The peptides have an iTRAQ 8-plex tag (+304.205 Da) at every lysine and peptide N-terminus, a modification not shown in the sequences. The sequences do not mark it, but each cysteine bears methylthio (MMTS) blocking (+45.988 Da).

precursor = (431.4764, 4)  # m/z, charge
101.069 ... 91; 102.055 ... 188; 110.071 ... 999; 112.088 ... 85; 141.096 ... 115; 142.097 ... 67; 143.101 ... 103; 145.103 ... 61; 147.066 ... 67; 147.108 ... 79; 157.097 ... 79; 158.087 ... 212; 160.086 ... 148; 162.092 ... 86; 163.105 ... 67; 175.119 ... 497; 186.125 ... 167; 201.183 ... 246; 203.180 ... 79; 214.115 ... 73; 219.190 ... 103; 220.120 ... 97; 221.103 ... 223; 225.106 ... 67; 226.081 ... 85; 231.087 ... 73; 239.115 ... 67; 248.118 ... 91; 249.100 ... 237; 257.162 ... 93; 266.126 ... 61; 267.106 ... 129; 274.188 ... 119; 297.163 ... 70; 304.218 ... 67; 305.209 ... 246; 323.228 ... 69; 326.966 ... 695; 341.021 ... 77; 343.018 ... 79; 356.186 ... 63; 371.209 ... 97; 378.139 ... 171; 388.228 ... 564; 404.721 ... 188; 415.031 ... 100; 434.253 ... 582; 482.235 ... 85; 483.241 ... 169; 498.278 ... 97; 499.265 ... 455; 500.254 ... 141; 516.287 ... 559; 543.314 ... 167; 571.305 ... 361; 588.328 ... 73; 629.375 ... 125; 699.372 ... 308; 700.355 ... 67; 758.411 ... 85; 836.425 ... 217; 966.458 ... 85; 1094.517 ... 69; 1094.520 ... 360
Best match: EHQHEEIQNVR (0.99)
Modifications: only the fixed ones
Formula: C65[13C]7H115N24[15N]O24
Monoisotopic mass: 1721.8752 Da
Bonds covered: 10 of 10
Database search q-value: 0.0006
Source protein: Atlastin-3 (ATL3, Q6DD88)
Position in protein: 240-250
Species: Homo sapiens
Measured neutral mass: 1721.876 Da
Fragment assignments:
ion	m/z
Q immonium	101.069
E immonium	102.055
H immonium	110.071
R-NH3 immonium	112.088
y_1	175.119
int HE-CO	239.115
int HE-H2O	249.100
y_2-NH3	257.162
int HQ	266.126
int HE	267.106
y_2	274.188
y_3-NH3	371.209
y_3	388.228
b_1	434.253
b_5 2+	483.241
y_4-H2O	498.278
y_4-NH3	499.265
y_4	516.287
a_2	543.314
b_2	571.305
y_5	629.375
b_3	699.372
y_6	758.411
b_4	836.425
b_6	1094.517

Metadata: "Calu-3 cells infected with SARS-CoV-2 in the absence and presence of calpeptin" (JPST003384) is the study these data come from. The sample is from Homo sapiens. Experimental condition: strain: Calu-3; material: cells. Digestion enzyme: trypsin. Data acquired on TripleTOF 5600.